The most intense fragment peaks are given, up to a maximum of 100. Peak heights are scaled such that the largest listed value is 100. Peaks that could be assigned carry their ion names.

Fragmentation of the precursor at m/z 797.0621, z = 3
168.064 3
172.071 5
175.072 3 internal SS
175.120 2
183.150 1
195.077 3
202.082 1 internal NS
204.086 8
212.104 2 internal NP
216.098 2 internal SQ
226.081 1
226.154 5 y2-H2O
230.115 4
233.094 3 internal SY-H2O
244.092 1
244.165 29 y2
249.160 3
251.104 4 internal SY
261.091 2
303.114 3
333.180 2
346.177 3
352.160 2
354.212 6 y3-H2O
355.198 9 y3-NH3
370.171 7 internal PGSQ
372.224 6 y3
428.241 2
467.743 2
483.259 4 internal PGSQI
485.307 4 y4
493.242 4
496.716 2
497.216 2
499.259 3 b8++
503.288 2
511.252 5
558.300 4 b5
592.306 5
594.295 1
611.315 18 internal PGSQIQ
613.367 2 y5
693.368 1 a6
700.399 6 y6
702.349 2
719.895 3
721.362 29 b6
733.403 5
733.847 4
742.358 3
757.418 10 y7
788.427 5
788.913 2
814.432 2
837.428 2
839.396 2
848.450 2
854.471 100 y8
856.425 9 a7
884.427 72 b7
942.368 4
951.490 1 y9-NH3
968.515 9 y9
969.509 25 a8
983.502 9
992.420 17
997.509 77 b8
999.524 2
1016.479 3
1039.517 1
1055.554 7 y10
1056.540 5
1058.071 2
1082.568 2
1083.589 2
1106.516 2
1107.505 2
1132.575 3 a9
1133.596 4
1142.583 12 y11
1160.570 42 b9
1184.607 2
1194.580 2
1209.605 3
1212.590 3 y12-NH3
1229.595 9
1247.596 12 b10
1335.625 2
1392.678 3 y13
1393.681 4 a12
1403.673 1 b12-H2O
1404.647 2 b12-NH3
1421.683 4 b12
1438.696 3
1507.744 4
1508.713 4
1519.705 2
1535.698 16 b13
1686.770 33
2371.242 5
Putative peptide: RSLNSYYLYSSSNPGSQIQPK (confidence 99%)
Mods: none
Elemental formula: C105H161N29O35
Monoisotopic mass: 2388.1710 Da
Precursor mass error: -2.7 ppm
Bond coverage: 15 of 20
From protein: glucan endo-1,3-beta-D-glucosidase (SMACR_03868, A0A8S8ZQ42)
Position in protein: 799-819
Precursor neutral mass: 2388.164 Da
Stretches of unproven order: R1-S5, P20-K21

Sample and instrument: Species sampled: Sordaria macrospora. Proteins were proteolysed with trypsin.